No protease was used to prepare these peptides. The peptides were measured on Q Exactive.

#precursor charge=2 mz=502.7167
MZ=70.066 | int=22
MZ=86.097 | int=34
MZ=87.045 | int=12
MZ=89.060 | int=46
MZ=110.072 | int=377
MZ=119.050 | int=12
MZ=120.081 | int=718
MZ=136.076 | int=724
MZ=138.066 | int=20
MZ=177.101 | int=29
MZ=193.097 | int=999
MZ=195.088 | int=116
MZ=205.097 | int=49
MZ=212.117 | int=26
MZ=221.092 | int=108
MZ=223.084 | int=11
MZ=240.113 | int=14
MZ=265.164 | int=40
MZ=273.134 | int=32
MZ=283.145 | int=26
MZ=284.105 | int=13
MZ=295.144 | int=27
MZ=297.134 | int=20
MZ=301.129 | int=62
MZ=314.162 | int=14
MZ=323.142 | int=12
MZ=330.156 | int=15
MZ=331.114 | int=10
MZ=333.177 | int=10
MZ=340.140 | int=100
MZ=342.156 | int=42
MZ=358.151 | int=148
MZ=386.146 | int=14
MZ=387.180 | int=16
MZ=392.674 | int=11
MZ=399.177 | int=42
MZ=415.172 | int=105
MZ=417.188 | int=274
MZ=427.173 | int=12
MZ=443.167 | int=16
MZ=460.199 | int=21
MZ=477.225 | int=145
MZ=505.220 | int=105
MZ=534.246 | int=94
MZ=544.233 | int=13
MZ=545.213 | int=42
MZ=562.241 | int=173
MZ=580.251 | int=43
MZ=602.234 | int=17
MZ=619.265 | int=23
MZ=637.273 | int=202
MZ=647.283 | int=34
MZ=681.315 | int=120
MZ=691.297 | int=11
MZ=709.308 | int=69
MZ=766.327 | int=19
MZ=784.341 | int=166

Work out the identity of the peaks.
H immonium	110.072
F immonium	120.081
Y immonium	136.076
a2+	193.097
int. HG	195.088
y2-H2O+	205.097
b2+	221.092
int. YH-CO	273.134
int. YH	301.129
int. HGF	342.156
int. GYH	358.151
y7++	392.674
y4-H2O+	399.177
int. GYHG	415.172
y4+	417.188
int. FGYH	505.220
y5+	580.251
y6+	637.273
y7+	784.341

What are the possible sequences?
GYFGYHGFG 0.99

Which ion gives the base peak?
That's a2+ at m/z 193.097, in other words the first 2 residues (GY), charge 1+, minus CO.

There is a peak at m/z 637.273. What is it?
m/z 637.273 = y6+; the last 6 residues (GYHGFG), charge 1+.

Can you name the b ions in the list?
b2.